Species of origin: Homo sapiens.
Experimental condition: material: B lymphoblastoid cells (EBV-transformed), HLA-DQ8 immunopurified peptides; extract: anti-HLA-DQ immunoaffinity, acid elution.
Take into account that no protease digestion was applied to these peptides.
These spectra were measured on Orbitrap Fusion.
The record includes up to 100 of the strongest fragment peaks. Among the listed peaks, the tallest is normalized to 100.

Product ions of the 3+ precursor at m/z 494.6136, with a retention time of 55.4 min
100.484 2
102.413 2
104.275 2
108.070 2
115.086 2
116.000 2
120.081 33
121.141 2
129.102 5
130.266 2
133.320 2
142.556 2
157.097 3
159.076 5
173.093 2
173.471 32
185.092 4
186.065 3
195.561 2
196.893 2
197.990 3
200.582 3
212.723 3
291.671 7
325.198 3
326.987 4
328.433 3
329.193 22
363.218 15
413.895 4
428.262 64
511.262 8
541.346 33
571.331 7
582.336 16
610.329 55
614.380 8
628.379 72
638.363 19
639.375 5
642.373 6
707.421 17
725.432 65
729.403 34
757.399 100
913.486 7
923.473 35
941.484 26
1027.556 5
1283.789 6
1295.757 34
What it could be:
1. DAPRAVFPSIVGRP (prob. 99%)
Chemical formula: C67H108N20O18
Monoisotopic mass: 1480.8150 Da
Error: +2.6 ppm
Explained intensity: 83%
Cleavages seen: 8 of 13
Observed mass: 1480.819 Da
Order not fixed by the main ion series: D1-A2, P3-A5, G12-P14
Peak annotations: 120.081 [imm. F], 129.102 [int(VG-CO)], 157.097 [int(VG)], 159.076 [a(2)], 185.092 [int(PS)], 325.198 [int(APR)], 329.193 [y(3)], 363.218 [y(7)(2+)], 428.262 [y(4)], 511.262 [b(5)], 541.346 [y(5)], 582.336 [a(6)], 610.329 [b(6)], 628.379 [y(6)], 639.375 [y(12)-H2O(2+)], 707.421 [y(7)-H2O], 725.432 [y(7)], 729.403 [a(7)], 757.399 [b(7)], 913.486 [a(9)], 923.473 [b(9)-H2O], 941.484 [b(9)], 1295.757 [y(12)]